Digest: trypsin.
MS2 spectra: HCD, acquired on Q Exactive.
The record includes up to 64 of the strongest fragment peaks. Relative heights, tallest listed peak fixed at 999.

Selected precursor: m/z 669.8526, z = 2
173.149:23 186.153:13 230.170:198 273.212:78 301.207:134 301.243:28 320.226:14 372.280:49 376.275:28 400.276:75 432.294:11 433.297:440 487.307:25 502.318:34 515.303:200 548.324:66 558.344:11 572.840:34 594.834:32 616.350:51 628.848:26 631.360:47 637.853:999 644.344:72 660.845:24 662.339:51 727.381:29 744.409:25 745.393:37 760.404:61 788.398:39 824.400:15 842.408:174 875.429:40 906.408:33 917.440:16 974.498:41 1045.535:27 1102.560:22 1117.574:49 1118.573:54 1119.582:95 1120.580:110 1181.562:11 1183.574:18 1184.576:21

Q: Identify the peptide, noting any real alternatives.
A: (+229.16)-AVDEM(+15.99)N(+0.98)GK(+229.16) - 0.99

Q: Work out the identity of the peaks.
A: precursor-CH4SO++ at 637.853 | y2 at 433.297 | b3 at 515.303 | whole tag at 230.170 | b6-CH4SO at 842.408 | b1 at 301.207 | a1 at 273.212 | b2 at 400.276 | b4 at 644.344 | y3 at 548.324 | y5-CH4SO at 760.404 | a4 at 616.350 | a2 at 372.280 | y4-CH4SO at 631.360 | y7-CH4SO at 974.498 | y6-CH4SO at 875.429 | b6 at 906.408 | b5-CH4SO at 727.381 | y1 at 376.275 | a3 at 487.307 | precursor-H2O++ at 660.845 | y5 at 824.400